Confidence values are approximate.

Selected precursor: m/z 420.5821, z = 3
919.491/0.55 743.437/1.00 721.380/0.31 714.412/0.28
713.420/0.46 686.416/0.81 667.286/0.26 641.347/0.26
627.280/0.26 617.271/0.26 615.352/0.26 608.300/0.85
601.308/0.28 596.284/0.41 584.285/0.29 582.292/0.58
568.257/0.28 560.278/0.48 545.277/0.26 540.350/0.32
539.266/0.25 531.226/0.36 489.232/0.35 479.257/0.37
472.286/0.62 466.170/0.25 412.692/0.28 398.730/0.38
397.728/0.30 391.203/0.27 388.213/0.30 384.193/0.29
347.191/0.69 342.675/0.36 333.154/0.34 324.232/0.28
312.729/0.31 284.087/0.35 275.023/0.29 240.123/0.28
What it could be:
1. IVKPTIEGFQK 0.90
Mods: none
Elemental formula: C59H98N14O16
Monoisotopic mass: 1258.7285 Da
Precursor error: -3.2 ppm
Bonds covered: 4 of 10
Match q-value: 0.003
Neutral mass: 1258.724 Da
Peak labels: 324.232 (b3-NH3+); 479.257 (y4+); 608.300 (y5+); 721.380 (y6+); 919.491 (y8+)

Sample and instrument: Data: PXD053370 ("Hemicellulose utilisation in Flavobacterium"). The sample originates from Flavobacterium sp. F52. Conditions of this sample: material: whole cells; medium: minimal A medium with glucose. Digest: trypsin. MS used: Orbitrap Fusion.